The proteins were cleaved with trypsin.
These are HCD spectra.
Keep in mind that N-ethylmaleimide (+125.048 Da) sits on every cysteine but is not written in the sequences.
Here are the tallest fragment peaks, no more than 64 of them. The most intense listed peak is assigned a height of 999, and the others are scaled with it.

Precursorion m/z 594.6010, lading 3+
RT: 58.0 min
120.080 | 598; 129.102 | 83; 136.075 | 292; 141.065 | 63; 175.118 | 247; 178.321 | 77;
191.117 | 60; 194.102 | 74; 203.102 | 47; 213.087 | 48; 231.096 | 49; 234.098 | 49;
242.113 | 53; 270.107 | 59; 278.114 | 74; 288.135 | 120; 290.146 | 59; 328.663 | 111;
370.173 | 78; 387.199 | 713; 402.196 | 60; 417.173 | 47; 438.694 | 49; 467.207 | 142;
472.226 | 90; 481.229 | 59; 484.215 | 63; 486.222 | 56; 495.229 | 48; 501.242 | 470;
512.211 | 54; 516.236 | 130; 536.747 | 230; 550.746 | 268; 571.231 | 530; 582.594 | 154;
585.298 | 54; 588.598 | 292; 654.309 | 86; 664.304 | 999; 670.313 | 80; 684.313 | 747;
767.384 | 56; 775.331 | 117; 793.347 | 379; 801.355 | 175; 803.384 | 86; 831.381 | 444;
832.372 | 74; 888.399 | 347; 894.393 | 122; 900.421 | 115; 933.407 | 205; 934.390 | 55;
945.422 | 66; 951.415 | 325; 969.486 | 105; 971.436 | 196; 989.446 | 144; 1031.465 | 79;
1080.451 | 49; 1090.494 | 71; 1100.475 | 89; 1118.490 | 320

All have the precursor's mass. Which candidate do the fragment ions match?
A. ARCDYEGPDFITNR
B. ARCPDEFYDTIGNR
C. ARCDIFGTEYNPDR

C: ARCDIFGTEYNPDR.

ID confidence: secure
Marked peaks: 664.304 (y5) | 684.313 (b5) | 387.199 (y3) | 120.080 (Imm-F) | 571.231 (b4) | 501.242 (y4) | 831.381 (b6) | 793.347 (y6) | 888.399 (b7) | 951.415 (y8) | 1118.490 (b9) | 136.075 (Imm-Y) | 588.598 (prec-H2O^3+) | 550.746 (b9-H2O^2+) | 175.118 (y1) | 933.407 (y8-H2O) | 971.436 (b8-H2O) | 989.446 (b8) | 467.207 (y8-H2O^2+) | 894.393 (y7) | 775.331 (y6-H2O) | 1100.475 (b9-H2O) | 803.384 (a6) | 370.173 (y3-NH3) | 278.114 (YN internal) | 194.102 (y3^2+) | 1090.494 (a9) | 484.215 (y4-NH3) | 290.146 (y2) | 486.222 (b8-H2O^2+) | 934.390 (y8-NH3) | 438.694 (y7-H2O^2+) | 231.096 (TE internal) | 213.087 (PD internal) | 495.229 (b8^2+) | 203.102 (TE-CO internal)